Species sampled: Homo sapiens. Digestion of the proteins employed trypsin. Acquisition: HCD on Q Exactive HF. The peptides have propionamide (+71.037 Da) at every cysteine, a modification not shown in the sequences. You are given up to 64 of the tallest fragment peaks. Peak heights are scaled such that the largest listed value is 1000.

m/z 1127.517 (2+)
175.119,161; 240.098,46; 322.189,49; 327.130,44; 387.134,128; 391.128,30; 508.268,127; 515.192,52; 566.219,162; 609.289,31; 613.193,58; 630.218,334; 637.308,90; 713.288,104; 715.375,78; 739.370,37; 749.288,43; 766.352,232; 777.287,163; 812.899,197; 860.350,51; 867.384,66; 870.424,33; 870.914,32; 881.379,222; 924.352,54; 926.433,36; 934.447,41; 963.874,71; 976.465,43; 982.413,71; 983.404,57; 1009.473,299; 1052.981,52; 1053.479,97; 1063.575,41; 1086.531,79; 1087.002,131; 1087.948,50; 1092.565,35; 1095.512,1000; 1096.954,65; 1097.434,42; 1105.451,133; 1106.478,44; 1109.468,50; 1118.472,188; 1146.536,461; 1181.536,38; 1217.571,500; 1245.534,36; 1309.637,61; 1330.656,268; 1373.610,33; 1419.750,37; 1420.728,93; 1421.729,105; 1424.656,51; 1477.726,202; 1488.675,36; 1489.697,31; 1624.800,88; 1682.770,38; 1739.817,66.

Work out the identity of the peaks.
{"175.12": "y1", "322.19": "y2", "508.27": "y3", "637.31": "y4", "766.35": "y5", "881.38": "y6", "1009.47": "y7", "1146.54": "y8", "1217.57": "y9", "609.29": "y9++", "1330.66": "y10", "1477.73": "y11", "739.37": "y11++", "1624.80": "y12", "812.90": "y12++", "1739.82": "y13", "934.45": "y14++", "240.10": "b2", "387.13": "b3", "515.19": "b4", "630.22": "b5", "777.29": "b6", "924.35": "b7", "1245.53": "b10", "566.22": "b5-CH4SO", "613.19": "b5-NH3", "713.29": "b6-CH4SO", "1181.54": "b10-CH4SO", "1309.64": "b11-CH4SO", "1424.66": "b12-CH4SO", "749.29": "a6", "1095.51": "precursor-CH4SO++", "391.13": "internal-M[+15.9949]QD"}

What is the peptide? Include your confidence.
{"[-17.0265]-QQM[+15.9949]QDFFLAHKDEEWFR": "90%"}

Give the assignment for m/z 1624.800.
m/z 1624.800 is due to y12, that is, the last 12 residues (FFLAHKDEEWFR), charge 1+.

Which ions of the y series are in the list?
y1, y2, y3, y4, y5, y6, y7, y8, y9, y10, y11, y12, y13 and y14.